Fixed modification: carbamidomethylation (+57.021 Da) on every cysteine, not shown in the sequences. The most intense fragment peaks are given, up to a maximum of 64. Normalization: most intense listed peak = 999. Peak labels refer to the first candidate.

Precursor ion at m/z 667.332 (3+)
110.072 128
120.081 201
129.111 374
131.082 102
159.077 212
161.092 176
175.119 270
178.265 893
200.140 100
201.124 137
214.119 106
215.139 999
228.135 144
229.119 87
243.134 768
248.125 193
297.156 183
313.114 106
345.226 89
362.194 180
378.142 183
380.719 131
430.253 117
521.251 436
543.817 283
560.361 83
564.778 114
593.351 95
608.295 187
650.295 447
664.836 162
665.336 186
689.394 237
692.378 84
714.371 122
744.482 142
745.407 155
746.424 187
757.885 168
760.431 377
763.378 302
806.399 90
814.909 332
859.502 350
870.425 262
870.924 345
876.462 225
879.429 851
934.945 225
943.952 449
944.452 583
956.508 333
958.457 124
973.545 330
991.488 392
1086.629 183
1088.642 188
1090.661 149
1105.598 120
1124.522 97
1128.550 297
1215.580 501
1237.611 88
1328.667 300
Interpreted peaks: 175.119 y_1+; 521.251 y_5+; 650.295 y_6+; 763.378 y_7+; 876.462 y_8+; 991.488 y_9+; 1128.550 y_10+; 564.778 y_10++; 1215.580 y_11+; 608.295 y_11++; 1328.667 y_12+; 664.836 y_12++; 714.371 y_13++; 757.885 y_14++; 814.909 y_15++; 879.429 y_16++; 943.952 y_17++; 243.134 b_2+; 1124.522 b_10+; 1237.611 b_11+; 806.399 y_15-NH3++; 870.425 y_16-H2O++; 870.924 y_16-NH3++; 934.945 y_17-H2O++; 215.139 a_2+; 201.124 LS internal; 229.119 DL internal; 110.072 H immonium; 665.336 y_12++ isotope; 944.452 y_17++ isotope
Possible peptides: {"IEENSVLSHDLLEGSMAR": 0.99}
Calculated monoisotopic mass: 1998.9681 Da
Bonds covered: 14 of 17
Observed mass: 1998.974 Da
Stretches of unproven order: G14-A17

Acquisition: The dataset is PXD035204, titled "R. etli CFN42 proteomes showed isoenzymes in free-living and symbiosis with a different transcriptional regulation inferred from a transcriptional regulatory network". Sampled organism(s): Rhizobium etli CFN 42. The protease used was trypsin. The mass spectrometer used was LTQ, with HCD as the fragmentation method.